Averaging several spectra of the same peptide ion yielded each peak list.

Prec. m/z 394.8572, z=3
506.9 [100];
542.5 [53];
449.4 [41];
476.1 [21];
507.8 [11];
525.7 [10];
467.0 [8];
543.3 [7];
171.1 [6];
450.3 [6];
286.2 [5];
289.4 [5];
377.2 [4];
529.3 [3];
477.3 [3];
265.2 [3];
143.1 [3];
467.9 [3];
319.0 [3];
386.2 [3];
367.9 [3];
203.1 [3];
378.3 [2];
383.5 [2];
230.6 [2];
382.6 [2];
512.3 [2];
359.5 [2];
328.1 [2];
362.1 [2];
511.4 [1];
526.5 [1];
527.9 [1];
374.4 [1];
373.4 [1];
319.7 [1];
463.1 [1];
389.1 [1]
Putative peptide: VADYRDNMAK (high)
Modifications: none | Elemental formula: C49H79N15O17S | Calculated monoisotopic mass: 1181.5499 Da | Protein: Glutaredoxin 2 (grxB, P0AC59) | Protein's organism: Escherichia coli | Residues whose order the peaks leave open: R5-K10
Identified fragments:
143.1,a2
171.1,b2
286.2,b3
367.9,y6++
449.4,y7++
506.9,y8++
542.5,y9++

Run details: Species of origin: Escherichia coli. Method used for fragmentation: CID. Fragment m/z values are accurate only to about 0.5.